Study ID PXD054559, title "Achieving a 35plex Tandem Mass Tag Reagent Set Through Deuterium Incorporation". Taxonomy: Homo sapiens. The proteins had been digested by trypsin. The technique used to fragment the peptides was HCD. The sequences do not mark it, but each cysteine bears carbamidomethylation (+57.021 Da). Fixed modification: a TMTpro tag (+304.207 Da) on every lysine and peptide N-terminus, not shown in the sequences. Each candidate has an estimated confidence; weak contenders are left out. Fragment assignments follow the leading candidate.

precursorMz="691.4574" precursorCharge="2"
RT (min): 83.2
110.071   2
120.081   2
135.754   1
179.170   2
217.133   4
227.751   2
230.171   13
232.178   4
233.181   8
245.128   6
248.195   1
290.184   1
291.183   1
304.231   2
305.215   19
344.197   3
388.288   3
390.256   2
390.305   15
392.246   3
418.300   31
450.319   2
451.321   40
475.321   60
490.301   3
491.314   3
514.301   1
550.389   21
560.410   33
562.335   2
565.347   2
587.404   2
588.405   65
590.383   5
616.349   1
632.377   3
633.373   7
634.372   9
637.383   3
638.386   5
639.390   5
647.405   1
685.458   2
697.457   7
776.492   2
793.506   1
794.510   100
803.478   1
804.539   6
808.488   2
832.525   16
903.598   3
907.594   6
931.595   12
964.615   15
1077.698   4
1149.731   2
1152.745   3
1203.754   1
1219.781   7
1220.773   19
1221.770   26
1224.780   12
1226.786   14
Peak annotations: y1 = 451.321; y2 = 550.389; y3 = 697.457; y4 = 794.510; y5 = 907.594; y6 = 964.615; b1 = 418.300; b2 = 475.321; b3 = 588.405; b4 = 685.458; b5 = 832.525; b6 = 931.595; a1 = 390.305; a3 = 560.410; a6 = 903.598; internal-PF-CO = 217.133; internal-PF = 245.128; internal-PFV = 344.197; imm F = 120.081; tag ion = 305.215
Top hit: LGLPFVK
How sure: 0.99
Formula: C55[13C]14H114N10[15N]4O14
Monoisotopic mass: 1380.8990 Da
Cleavages seen: 6 of 6
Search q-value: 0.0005
Taxon: Homo sapiens
Precursor neutral mass: 1380.900 Da
Order taken from the database: none